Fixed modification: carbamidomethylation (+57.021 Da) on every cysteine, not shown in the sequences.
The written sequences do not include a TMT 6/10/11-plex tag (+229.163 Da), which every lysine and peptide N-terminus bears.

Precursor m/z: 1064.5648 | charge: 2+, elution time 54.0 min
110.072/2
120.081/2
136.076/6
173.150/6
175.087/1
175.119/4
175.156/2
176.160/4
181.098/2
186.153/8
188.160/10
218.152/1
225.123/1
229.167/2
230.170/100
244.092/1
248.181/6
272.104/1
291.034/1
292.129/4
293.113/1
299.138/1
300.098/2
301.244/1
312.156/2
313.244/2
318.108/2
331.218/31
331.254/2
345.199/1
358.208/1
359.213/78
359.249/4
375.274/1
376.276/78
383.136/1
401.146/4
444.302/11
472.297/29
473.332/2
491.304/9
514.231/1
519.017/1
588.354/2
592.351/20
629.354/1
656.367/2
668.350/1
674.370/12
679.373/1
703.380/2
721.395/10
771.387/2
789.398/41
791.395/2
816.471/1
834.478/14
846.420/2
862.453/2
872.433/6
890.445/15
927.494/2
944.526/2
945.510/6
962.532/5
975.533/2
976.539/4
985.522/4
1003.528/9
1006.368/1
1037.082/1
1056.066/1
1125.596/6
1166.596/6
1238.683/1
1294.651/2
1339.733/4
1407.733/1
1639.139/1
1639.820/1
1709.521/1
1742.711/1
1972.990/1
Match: ELW(ox)DTLYQLETDK
Match confidence: 90%
Mods: oxidation on W3
Elemental formula: C91[13C]8H152N18[15N]2O31
Theoretical neutral mass: 2127.1141 Da
Mass error: +0.4 ppm
Share of listed intensity explained: 84%
Bond coverage: 12 of 12
Protein match: Troponin T, fast skeletal muscle (Tnnt3, Q9QZ47)
Species: Mus musculus
Neutral mass: 2127.115 Da
Order taken from the database: none
What each peak is:
230.170 whole tag
359.213 b1
376.276 y1
789.398 b4
331.218 a1
472.297 b2
592.351 y3
890.445 b5
834.478 y5
674.370 b3
444.302 a2
721.395 y4
491.304 y2
1003.528 b6
1166.596 b7
1125.596 y7
136.076 imm Y
945.510 y6-NH3
872.433 b5-H2O
962.532 y6
985.522 b6-H2O
359.249 y1-NH3
292.129 int. YQ
1339.733 y9
703.380 y4-H2O
771.387 b4-H2O
975.533 a6
656.367 b3-H2O
1294.651 b8
318.108 int. W(ox)D
862.453 a5
944.526 y6-H2O
1238.683 y8
1639.820 y11-NH3
816.471 y5-H2O
1407.733 b9

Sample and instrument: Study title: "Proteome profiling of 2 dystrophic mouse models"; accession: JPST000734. Source species: Mus musculus. Sample conditions: strain: C57BL/6 background; material: tibialis anterior muscle; health: mixed: healthy and Duchenne muscular dystrophy models; time: 80 weeks of age; multiplexed genotypes: wild type, mdx, mdx52 (3 mice each); fraction: IEF fraction 12. Digestion enzyme: trypsin. Acquired on Q Exactive with HCD.